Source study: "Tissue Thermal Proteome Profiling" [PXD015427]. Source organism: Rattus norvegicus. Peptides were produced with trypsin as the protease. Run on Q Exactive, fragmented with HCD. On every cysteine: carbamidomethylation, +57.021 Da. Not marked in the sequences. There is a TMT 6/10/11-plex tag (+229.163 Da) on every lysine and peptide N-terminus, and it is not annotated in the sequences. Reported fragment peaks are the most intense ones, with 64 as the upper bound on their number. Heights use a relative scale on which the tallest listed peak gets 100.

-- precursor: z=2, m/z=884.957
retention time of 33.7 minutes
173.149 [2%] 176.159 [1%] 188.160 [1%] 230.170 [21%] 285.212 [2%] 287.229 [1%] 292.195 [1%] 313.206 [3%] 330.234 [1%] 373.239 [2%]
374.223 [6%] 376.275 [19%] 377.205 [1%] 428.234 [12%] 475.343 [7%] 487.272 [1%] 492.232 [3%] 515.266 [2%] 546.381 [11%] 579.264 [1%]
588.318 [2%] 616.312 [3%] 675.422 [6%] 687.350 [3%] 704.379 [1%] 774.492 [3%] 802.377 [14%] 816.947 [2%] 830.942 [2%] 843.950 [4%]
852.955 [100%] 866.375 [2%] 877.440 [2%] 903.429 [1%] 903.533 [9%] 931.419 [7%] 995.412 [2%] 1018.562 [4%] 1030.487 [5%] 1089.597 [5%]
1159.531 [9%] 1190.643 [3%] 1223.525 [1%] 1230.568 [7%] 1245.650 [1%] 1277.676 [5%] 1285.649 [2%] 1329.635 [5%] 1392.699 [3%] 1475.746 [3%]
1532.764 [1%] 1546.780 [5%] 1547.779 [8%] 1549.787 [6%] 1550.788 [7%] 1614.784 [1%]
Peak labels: 230.170 tag ion | 376.275 y(1) | 377.205 b(1) | 428.234 b(2)-CH4SO | 475.343 y(2) | 492.232 b(2) | 515.266 b(3)-CH4SO | 546.381 y(3) | 579.264 b(3) | 616.312 b(4)-CH4SO | 675.422 y(4) | 687.350 b(5)-CH4SO | 774.492 y(5) | 802.377 b(6)-CH4SO | 852.955 precursor-CH4SO++ | 866.375 b(6) | 903.533 y(6) | 931.419 b(7)-CH4SO | 995.412 b(7) | 1018.562 y(7) | 1030.487 b(8)-CH4SO | 1089.597 y(8) | 1159.531 b(9)-CH4SO | 1190.643 y(9) | 1223.525 b(9) | 1230.568 b(10)-CH4SO | 1277.676 y(10) | 1329.635 b(11)-CH4SO | 1392.699 y(11)
ID: M[Oxidation]DSTAN[Deamidated]EVEAVK
Conf.: 0.99
Other possibilities: none
Molecular formula: C68[13C]8H127N15[15N]2O28S; Monoisotopic mass: 1767.8966 Da; Share of listed intensity explained: 80%; From protein: Protein disulfide-isomerase (P4hb, P04785); Position in protein: 427-438; Protein's organism: Rattus norvegicus